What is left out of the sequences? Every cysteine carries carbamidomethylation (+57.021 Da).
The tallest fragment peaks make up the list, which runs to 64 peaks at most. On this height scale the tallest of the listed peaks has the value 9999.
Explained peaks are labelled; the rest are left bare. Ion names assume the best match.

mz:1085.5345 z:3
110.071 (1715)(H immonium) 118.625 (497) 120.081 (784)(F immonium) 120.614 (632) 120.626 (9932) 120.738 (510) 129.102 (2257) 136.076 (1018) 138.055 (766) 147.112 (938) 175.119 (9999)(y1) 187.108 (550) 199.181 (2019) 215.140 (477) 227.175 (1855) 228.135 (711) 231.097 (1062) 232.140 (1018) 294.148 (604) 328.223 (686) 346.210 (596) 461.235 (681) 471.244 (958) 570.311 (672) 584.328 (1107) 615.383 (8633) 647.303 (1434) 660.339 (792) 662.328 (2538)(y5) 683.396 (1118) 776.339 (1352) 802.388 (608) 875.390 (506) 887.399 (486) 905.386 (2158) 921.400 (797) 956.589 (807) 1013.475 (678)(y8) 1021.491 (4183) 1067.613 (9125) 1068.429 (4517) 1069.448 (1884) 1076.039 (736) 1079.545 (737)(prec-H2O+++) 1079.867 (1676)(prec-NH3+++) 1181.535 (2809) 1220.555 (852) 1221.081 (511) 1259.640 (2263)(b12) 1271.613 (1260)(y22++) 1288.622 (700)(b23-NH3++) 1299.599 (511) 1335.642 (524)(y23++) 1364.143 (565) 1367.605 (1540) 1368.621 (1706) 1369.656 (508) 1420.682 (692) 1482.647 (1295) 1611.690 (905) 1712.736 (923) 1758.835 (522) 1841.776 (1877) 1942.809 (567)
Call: QLDDLKGAFASLSELHCDKLHVDPENFR (confidence 0.60)
Precursor neutral mass: 3253.582 Da

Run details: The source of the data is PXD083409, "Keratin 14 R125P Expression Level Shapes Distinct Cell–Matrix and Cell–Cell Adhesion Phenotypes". The sample is from Homo sapiens. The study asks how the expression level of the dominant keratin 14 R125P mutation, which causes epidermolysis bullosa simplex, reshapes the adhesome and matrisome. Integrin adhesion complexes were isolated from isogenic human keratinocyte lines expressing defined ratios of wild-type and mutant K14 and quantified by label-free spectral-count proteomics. Experimental condition: material: integrin adhesion complexes from keratinocytes; time: 72 h culture; extract: DTBP-crosslinked integrin adhesion complex isolation, in-gel trypsin digestion. Digestion of the proteins employed trypsin. The experiment used Q Exactive HF as its mass spectrometer.